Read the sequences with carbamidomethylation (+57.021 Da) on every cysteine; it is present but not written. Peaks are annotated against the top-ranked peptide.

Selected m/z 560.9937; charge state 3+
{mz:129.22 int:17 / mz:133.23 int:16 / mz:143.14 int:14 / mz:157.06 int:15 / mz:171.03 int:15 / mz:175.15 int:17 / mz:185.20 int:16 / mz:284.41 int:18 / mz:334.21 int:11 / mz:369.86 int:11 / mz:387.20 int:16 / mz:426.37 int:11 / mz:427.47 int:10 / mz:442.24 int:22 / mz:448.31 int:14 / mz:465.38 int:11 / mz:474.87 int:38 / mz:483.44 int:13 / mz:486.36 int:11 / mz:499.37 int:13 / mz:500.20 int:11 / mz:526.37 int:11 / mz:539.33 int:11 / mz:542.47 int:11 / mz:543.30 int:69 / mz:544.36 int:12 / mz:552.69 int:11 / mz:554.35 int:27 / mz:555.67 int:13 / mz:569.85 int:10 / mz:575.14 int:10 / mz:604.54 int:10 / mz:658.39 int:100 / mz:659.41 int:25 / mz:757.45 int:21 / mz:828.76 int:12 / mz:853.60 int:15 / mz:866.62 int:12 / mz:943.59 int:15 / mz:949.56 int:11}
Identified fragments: y(1) +R (175.15); y(3) +VL (387.20); y(4) +V (486.36); y(5) +G (543.30); y(6) +D (658.39); y(7) +V (757.45); y(9) +DA (943.59); b(2) +VA (171.03); b(3) +L (284.41); b(5) +AA (426.37); b(6) +Q (554.35); b(8)(2+) +LA (369.86); b(9) +D (853.60); b(12)(2+) +AVD (569.85); y(1)-H2O (157.06); a(2) (143.14); y(5)-NH3 or a(6) (526.37); y(5) iso1 (544.36); y(6) iso1 (659.41)
Proposed peptide: VALAAQLADAVDGVVLR (0.99)
PTMs: none
Formula: C74H129N21O23
Share of listed intensity explained: 60%
Backbone bonds with an ion: 12 of 16
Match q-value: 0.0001
Measured neutral mass: 1679.959 Da

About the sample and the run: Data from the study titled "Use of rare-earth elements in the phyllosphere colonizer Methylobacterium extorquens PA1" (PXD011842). Species of origin: Methylorubrum extorquens PA1. Sample conditions: strain: PA1; material: bacterial cells; setting: in planta (Arabidopsis thaliana phyllosphere). The sample was digested using trypsin. Mass spectrometer Orbitrap Fusion, fragmentation HCD. Fragments were measured at unit resolution, so match them within 0.5 m/z.